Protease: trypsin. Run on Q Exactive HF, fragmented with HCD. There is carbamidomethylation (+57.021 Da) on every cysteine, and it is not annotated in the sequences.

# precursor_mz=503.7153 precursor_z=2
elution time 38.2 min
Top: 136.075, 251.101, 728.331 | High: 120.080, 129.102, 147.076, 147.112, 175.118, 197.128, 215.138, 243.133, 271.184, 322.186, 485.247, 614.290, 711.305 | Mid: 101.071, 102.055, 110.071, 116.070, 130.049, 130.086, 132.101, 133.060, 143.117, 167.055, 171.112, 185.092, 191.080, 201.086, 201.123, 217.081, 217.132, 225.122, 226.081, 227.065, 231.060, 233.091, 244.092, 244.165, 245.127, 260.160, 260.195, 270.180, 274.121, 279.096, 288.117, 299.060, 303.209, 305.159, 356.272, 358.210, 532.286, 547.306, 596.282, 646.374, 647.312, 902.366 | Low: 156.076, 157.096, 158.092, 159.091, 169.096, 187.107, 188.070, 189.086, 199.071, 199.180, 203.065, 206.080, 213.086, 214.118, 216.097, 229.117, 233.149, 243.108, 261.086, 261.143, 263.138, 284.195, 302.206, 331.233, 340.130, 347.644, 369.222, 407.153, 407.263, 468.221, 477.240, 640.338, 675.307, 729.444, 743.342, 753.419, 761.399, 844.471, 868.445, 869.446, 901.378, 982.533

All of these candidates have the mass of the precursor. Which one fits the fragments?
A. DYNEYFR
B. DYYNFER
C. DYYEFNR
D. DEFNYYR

Which one? A, DYNEYFR. b and y ions that find a matching peak: 6 for A, 3 for B, 3 for C and 1 for D.

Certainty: very strong
Peak labels: a2 251.101; y5 728.331; Y immonium 136.075; F immonium 120.080; y4 614.290; y3 485.247; y5-NH3 711.305; y2 322.186; y1 175.118; E immonium 102.055; internal NE 244.092; b2 279.096; y2-NH3 305.159; internal NE-H2O 226.081; y4-H2O 596.282; internal YNE 407.153; b2-H2O 261.086; internal NE-CO 216.097; y3-NH3 468.221; y1-NH3 158.092